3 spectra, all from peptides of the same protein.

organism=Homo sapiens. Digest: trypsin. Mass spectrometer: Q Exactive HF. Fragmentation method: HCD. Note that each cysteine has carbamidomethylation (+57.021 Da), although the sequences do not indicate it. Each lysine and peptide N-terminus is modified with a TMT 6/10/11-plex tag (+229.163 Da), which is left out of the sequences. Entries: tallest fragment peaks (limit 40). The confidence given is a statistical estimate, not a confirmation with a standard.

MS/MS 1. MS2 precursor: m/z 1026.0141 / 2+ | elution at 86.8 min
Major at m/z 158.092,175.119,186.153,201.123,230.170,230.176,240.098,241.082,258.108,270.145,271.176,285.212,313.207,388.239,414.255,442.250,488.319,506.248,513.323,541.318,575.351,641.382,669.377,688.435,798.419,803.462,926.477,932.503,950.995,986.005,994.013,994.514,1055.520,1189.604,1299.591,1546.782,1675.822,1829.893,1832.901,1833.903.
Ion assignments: 175.119 y1 +R | 488.319 y4 +SLI | 575.351 y5 +S | 688.435 y6 +I | 803.462 y7 +D | 932.503 y8 +E | 1189.604 y10 +QE | 506.248 b2 +M[Oxidation]E | 158.092 y1-17 | 271.176 y2-17 | 442.250 b2-64 | 541.318 b3-64 | 669.377 b4-64 | 798.419 b5-64 | 926.477 b6-64 | 1055.520 b7-64 | 1299.591 b9-64 | 994.013 precursor-64(2+) | 230.170 whole tag | 994.514 precursor-64(2+)+i
Likeliest peptide: M[Oxidation]EVQEQEEDISSLIR (confidence 99%)

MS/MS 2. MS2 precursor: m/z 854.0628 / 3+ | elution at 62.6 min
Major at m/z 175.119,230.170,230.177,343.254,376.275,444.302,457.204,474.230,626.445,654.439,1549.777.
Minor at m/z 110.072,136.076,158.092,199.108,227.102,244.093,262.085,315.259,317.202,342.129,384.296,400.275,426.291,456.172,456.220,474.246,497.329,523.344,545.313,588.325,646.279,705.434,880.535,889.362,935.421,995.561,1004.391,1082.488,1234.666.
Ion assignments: 175.119 y1 +R | 474.230 y4 +PSD | 646.279 y6 +GD | 889.362 y8 +QD | 1004.391 y9 +D | 343.254 b1 +L | 444.302 b2 +T | 654.439 b4 +PL | 880.535 b6 +PE | 995.561 b7 +D | 158.092 y1-17 | 456.220 y4-18 | 457.204 y4-17 | 426.291 b2-18 | 523.344 b3-18 | 315.259 a1 | 626.445 a4 | 199.108 internal TP | 227.102 internal PE | 244.093 internal DQ | 262.085 internal M[Oxidation]N | 342.129 internal PED | 456.172 internal PEDN | 230.170 whole tag
Likeliest peptide: LTPLPEDNSM[Oxidation]NVDQDGDPSDR (confidence 99%)

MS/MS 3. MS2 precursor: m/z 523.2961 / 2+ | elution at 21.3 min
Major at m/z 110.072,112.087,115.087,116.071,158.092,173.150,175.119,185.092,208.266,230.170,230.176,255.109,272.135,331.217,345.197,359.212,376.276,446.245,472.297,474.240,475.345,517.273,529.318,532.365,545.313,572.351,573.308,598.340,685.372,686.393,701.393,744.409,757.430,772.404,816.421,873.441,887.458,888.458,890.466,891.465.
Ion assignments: 175.119 y1 +R | 572.351 y5 | 701.393 y6 +E | 345.197 b1 +D | 474.240 b2 +E | 573.308 b3 +V | 686.393 b4 +L | 757.430 b5 +A | 158.092 y1-17 | 272.135 y2-17 | 446.245 a2 | 545.313 a3 | 112.087 immonium R-17 | 230.170 whole tag
Likeliest peptide: DEVLANR (confidence 99%)

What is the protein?
DNA-dependent protein kinase catalytic subunit (PRKDC, P78527).